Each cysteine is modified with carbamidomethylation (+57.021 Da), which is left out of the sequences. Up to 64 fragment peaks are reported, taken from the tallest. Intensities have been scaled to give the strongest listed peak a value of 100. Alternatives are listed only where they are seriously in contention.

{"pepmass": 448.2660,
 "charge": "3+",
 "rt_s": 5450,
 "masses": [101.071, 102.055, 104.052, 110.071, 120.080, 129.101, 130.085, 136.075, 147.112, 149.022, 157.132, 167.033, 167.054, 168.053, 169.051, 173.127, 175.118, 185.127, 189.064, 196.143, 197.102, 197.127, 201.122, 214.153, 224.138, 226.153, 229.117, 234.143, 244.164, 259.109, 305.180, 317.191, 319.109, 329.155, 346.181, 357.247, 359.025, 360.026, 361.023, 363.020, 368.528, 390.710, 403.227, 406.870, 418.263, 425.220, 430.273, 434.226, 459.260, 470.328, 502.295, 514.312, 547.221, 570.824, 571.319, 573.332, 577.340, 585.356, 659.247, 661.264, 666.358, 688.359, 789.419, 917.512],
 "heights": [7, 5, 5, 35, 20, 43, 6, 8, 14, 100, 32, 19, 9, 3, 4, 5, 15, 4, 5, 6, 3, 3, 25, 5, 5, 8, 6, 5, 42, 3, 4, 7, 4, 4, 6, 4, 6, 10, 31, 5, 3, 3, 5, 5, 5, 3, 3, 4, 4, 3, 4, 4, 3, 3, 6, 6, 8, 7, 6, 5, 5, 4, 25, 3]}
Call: AIQLKPDFLAAR (high)
Mods: none | Chemical formula: C62H103N17O16 | Calculated mass: 1341.7769 Da | Backbone bonds with an ion: 7 of 11 | Precursor neutral mass: 1341.776 Da | Stretches of unproven order: A1-I2, Q3-L4, P6-D7
Annotated peaks: a2 at 157.13; y7 at 789.42; F immonium at 120.08; y1 at 175.12; y5 at 577.34; Q immonium at 101.07; y3 at 317.19; y10-NH3++ at 571.32; b2 at 185.13; y8++ at 459.26; y10-H2O++ at 570.82; y4 at 430.27; y8 at 917.51

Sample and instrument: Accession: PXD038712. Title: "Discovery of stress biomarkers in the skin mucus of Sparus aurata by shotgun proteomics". Material from Sparus aurata was analysed. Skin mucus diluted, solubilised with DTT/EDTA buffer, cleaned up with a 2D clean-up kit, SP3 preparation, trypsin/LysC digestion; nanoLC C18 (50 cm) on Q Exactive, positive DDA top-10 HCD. Conditions of this sample: material: skin mucus; treatment: repeated net-handling. The digest was prepared with trypsin. Run on Q Exactive.